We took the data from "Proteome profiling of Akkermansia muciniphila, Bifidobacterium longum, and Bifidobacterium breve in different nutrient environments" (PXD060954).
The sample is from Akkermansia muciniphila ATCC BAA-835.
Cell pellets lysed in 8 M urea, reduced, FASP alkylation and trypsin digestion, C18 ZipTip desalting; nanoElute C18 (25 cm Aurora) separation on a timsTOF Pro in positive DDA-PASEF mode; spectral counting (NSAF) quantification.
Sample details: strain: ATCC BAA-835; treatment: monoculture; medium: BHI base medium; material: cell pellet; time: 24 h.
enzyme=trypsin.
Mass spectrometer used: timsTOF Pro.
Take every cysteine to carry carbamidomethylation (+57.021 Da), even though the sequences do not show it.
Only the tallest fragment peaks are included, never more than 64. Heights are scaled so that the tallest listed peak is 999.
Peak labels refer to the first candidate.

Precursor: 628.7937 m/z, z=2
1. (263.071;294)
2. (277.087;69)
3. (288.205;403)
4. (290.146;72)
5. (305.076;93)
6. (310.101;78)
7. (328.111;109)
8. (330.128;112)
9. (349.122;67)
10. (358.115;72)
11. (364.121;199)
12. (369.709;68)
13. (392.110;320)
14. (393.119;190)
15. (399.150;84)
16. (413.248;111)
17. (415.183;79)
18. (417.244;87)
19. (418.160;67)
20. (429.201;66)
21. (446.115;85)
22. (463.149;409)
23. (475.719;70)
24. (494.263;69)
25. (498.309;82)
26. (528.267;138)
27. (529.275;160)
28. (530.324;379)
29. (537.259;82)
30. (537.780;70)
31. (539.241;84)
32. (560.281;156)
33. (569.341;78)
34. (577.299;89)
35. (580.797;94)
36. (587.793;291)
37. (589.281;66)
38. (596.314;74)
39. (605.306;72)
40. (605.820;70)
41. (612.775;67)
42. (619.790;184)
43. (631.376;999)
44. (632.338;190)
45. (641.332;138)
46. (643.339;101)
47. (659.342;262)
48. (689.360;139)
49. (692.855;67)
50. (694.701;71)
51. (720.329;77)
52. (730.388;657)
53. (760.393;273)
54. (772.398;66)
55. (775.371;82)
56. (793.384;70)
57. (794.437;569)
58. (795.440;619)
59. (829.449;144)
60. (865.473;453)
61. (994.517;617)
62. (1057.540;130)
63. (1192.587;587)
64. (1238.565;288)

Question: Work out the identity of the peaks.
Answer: 263.07 (b2), 277.09 (internal-M[+15.9949]E), 288.21 (y2), 328.11 (b3-64), 364.12 (a3), 392.11 (b3), 399.15 (b4-64), 417.24 (y3), 463.15 (b4), 530.32 (y4), 619.79 (parent-18(2+)), 631.38 (y5), 794.44 (y6), 865.47 (y7), 994.52 (y8)

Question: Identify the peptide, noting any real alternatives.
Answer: DM[+15.9949]EAYTLELR, 0.99

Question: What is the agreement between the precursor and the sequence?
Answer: Error in ppm: -2.1 (calculated m/z 628.7950).

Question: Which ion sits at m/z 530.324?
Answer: Ion: y4. m/z: 530.324. Corresponds to the last 4 residues (LELR), charge 1+.

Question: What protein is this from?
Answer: Malate dehydrogenase (Oxaloacetate-decarboxylating) (NADP(+)) (Amuc_2106, B2UPN7), residues 409 to 418.